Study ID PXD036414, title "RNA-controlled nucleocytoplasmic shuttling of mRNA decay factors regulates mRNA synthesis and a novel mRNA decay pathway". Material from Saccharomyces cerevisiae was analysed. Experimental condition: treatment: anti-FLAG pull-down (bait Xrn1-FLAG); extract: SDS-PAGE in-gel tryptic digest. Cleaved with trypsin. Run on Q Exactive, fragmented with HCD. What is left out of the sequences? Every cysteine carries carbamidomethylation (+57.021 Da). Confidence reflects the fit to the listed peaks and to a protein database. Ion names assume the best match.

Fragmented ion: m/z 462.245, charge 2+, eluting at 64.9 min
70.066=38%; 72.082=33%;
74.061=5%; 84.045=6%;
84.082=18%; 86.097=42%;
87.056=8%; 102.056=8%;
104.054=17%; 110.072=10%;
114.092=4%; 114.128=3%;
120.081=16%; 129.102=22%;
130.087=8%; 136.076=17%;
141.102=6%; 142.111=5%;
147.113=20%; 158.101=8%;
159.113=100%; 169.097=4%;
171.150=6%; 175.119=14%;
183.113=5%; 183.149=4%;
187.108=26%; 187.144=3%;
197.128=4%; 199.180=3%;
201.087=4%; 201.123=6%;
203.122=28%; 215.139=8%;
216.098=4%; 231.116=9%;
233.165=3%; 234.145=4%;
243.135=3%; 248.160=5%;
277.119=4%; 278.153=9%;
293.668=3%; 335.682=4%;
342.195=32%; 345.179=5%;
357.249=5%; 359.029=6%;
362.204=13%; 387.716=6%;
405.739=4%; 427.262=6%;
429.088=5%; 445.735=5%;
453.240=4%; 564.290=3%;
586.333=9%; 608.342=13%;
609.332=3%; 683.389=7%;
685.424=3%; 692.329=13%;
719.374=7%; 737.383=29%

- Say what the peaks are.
  y1+ +K: 147.113
y2+ +T: 248.160
y3+ +N: 362.204
y5+ +FV: 608.342
y6+ +E: 737.383
b2+ +SV: 187.108
y1-H2O+: 129.102
y1-NH3+: 130.087
y3-NH3+: 345.179
y6-H2O+: 719.374
b2-H2O+: 169.097
a2+: 159.113
precursor-H2O++: 453.240
immonium V: 72.082
immonium T: 74.061
immonium E-H2O: 84.045
immonium K-NH3: 84.082
immonium N: 87.056
immonium E: 102.056
immonium F: 120.081

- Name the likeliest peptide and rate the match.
  SVEFVNTK
Estimated probability: 0.99

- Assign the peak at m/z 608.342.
  Identity of m/z 608.342: y5+ - the last 5 residues (FVNTK), charge 1+.

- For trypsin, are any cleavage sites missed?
  No missed sites.

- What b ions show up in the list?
  b2.